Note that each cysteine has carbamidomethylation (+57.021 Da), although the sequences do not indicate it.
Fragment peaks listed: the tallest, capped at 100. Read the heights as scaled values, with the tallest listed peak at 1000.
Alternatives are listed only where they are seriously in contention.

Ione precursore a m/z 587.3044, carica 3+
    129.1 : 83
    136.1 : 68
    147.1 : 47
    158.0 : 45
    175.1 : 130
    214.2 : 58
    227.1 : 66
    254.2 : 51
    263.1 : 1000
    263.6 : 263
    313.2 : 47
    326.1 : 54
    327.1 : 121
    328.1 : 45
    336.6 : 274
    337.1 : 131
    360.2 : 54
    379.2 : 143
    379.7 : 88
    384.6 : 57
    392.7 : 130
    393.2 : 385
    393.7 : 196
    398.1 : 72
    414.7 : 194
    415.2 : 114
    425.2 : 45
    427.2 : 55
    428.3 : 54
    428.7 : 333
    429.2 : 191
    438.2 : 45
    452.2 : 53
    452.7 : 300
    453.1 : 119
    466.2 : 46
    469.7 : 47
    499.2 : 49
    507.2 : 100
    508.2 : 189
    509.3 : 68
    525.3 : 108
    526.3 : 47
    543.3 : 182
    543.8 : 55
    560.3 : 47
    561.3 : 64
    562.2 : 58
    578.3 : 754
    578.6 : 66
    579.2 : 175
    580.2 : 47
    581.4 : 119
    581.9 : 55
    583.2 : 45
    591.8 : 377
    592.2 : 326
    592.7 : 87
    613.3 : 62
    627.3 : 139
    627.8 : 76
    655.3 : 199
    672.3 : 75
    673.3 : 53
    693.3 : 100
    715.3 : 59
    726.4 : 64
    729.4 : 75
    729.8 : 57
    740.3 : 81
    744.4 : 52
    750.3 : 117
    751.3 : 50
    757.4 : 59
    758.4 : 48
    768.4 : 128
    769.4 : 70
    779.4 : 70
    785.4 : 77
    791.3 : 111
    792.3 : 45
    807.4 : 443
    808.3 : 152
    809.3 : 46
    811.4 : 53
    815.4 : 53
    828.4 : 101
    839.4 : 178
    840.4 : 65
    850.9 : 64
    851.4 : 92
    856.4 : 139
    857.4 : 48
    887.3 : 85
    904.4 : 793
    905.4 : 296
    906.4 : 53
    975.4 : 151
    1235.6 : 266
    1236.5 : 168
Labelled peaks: y1 (175.1), y3 (360.2), y4 (507.2), y5 (578.3), y6 (693.3), y7 (750.3), y8 (807.4), y9 (904.4), y9(2+) (452.7), y10 (975.4), y12 (1235.6), b2 (313.2), b4 (525.3), b4(2+) (263.1), b5 (672.3), b5(2+) (336.6), b6 (785.4), b6(2+) (393.7), b7 (856.4), b7(2+) (428.7), b11(2+) (591.8), b12(2+) (627.3), b14(2+) (729.4), y1-NH3 (158.0), y5-H2O (560.3), y5-NH3 (561.3), y9-NH3 (887.3), b4-NH3 (508.2), b5-NH3 (655.3), b6-NH3 (768.4), b7-NH3 (839.4), a1 (129.1), a6 (757.4), a7 (828.4), p-H2O(3+) (581.4), b4-NH3+i (509.3), b4+i (526.3), y7+i (751.3), b6-NH3+i (769.4), y8+i (808.3), b7-NH3+i (840.4), b7+i (857.4), y9+i (905.4), y12+i (1236.5)
Hits: {"RRPDFIAPGGN(+0.98)AFGQR": "high, 99%"}
Modified residues: deamidation on N11
Formula: C77H118N26O22
Precursor mass error: -0.0 ppm
Backbone bonds with an ion: 13 of 15
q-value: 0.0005
Taxon: Trichodesmium erythraeum
Precursor neutral mass: 1758.891 Da
Stretches of unproven order: P3-D4

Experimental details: Sampled organism(s): Trichodesmium erythraeum IMS101. Experimental condition: strain: IMS101. Enzyme: trypsin. Spectrometer: Orbitrap Fusion. Expect fragment mass errors of up to 0.5 m/z.